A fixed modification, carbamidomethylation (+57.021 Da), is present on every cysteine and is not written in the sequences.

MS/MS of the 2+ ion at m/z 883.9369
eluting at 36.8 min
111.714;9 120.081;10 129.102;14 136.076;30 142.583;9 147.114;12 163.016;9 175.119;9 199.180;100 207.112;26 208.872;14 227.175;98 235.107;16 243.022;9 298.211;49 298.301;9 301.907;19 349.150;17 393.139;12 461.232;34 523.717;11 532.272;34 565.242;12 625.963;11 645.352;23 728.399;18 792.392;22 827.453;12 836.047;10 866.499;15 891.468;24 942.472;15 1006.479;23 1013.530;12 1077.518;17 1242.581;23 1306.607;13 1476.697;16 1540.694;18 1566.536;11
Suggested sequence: IIAYNDADVM[+15.9949]LAGGAEK
Estimated probability: 99%
Close rivals: none close
Precursor error: +2.0 ppm
Matched intensity: 72%
Cleavages seen: 11 of 16
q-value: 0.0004
Precursor neutral mass: 1765.859 Da
Order not fixed by the main ion series: N5-D6, G13-E16
Peak identities: y1 (147.114) | y5 (461.232) | y6 (532.272) | y7 (645.352) | y8 (792.392) | y9 (891.468) | y10 (1006.479) | y11 (1077.518) | y13 (1306.607) | y15 (1540.694) | b2 (227.175) | b3 (298.211) | y1-H2O (129.102) | y11-CH4SO (1013.530) | y15-CH4SO (1476.697) | a2 (199.180) | int. AY-CO (207.112) | int. AY (235.107) | int. AYN (349.150) | int. YND (393.139) | Imm-Y (136.076)

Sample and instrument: The protease used was trypsin. Fragmentation was carried out by HCD, with Q Exactive as the instrument.